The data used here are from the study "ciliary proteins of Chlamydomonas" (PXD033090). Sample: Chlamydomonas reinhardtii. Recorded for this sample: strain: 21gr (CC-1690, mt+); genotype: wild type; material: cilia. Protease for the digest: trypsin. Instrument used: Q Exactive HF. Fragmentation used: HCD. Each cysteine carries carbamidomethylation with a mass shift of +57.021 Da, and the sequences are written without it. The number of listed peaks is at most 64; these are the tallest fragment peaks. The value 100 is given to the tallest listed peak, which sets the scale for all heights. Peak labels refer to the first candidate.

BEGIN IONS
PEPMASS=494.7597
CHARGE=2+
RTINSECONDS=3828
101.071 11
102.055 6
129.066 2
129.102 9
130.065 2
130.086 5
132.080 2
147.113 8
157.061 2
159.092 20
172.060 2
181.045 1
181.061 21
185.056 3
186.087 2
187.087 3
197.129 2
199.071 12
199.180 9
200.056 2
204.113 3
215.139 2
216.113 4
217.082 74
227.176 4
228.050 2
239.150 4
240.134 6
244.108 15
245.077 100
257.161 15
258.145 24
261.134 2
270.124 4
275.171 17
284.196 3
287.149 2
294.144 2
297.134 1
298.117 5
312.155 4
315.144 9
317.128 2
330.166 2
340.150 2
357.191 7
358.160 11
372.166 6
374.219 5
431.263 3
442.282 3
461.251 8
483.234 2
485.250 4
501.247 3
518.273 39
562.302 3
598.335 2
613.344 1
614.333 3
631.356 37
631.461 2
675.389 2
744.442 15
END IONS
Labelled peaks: 147.113: y1+, 275.171: y2+, 461.251: y3+, 518.273: y4+, 631.356: y5+, 744.442: y6+, 245.077: b2+, 358.160: b3+, 129.102: y1-H2O+, 130.086: y1-NH3+, 257.161: y2-H2O+, 258.145: y2-NH3+, 501.247: y4-NH3+, 614.333: y5-NH3+, 340.150: b3-H2O+, 217.082: a2+, 330.166: a3+, 199.180: internal-IL-CO, 216.113: internal-GW-CO, 227.176: internal-IL, 244.108: internal-GW, 284.196: internal-ILG, 287.149: internal-WQ-CO, 315.144: internal-WQ, 357.191: internal-LGW, 372.166: internal-GWQ, 485.250: internal-LGWQ, 101.071: Imm-Q, 102.055: Imm-E, 159.092: Imm-W
Suggested sequence: DEILGWQK - near certain, 99%
Mass error: +2.3 ppm
Intensity explained: 80%
Backbone bonds with an ion: 6 of 7
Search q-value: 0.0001
Residues whose order the peaks leave open: D1-E2